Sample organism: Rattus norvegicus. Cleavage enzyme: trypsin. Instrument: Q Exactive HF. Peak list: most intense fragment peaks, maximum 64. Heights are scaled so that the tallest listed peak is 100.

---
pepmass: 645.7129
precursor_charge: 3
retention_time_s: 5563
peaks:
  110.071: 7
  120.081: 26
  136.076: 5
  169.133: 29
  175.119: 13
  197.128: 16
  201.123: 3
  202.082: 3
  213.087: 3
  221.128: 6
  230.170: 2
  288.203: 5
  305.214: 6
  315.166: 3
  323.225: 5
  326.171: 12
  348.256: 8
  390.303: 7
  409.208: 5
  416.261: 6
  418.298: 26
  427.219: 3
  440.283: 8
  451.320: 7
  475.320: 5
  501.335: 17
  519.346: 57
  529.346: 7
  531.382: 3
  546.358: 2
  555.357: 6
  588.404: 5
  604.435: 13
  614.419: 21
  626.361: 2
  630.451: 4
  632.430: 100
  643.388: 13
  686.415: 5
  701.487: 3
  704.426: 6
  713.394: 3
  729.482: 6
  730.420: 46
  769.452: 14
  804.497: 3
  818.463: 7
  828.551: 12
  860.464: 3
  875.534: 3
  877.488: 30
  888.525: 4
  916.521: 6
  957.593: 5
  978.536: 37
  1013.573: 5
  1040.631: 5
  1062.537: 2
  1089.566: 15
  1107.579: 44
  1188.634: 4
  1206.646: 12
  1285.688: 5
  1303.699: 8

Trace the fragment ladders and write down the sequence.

For the precursor at m/z 645.7129 in charge state 3+, the neutral mass is 1934.117 Da.

The y ions, taken from the C-terminus, build up from water plus a proton (19.018):
y1 175.119: +156.101 = R
y2 288.203: +113.084 = L/I
y3 416.261: +128.058 = Q
y4 529.346: +113.085 = L/I
y5 643.388: +114.042 = N
y6 730.420: +87.032 = S
y7 877.488: +147.068 = F
y8 978.536: +101.048 = T
y9 1107.579: +129.043 = tentatively E
y10 1206.646: +99.067 = V
y11 1303.699: +97.053 = P
From the final y ion to the whole peptide (MH+): 631.43 = an unassigned stretch

b ladder, read from the N-terminal end, beginning with a proton (1.007):
b1 418.298: +417.291 = L/I with the terminal +304.21
b2 519.346: +101.048 = T
b3 632.430: +113.084 = L/I
b4 729.482: +97.052 = P
b5 828.551: +99.069 = V
b6 957.593: +129.042 = tentatively E

What the steps support is (tmtpro)-LTLPV<129.042>TFSNLQLR; they leave the rest open. Leu and Ile weigh the same, so both are written L.

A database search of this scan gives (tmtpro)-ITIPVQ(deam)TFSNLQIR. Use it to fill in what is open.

129.042 Da is Q(deam), whose residues add up to 129.043.
Peptide mass: 1934.116 Da (calculated).

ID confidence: 99%
Ion assignments:
  120.081 imm(F)
  169.133 internal PV-CO
  175.119 y1
  197.128 internal PV
  202.082 internal SN
  288.203 y2
  305.214 whole tag
  315.166 internal SNL
  326.171 internal PVQ(deam)
  390.303 a1
  416.261 y3
  418.298 b1
  427.219 internal PVQ(deam)T
  501.335 b2-H2O
  519.346 b2
  529.346 y4
  604.435 a3
  614.419 b3-H2O
  626.361 y5-NH3
  632.430 b3
  643.388 y5
  701.487 a4
  713.394 y6-NH3
  729.482 b4
  730.420 y6
  828.551 b5
  860.464 y7-NH3
  877.488 y7
  957.593 b6
  978.536 y8
  1040.631 b7-H2O
  1089.566 y9-H2O
  1107.579 y9
  1188.634 y10-H2O
  1206.646 y10
  1285.688 y11-H2O
  1303.699 y11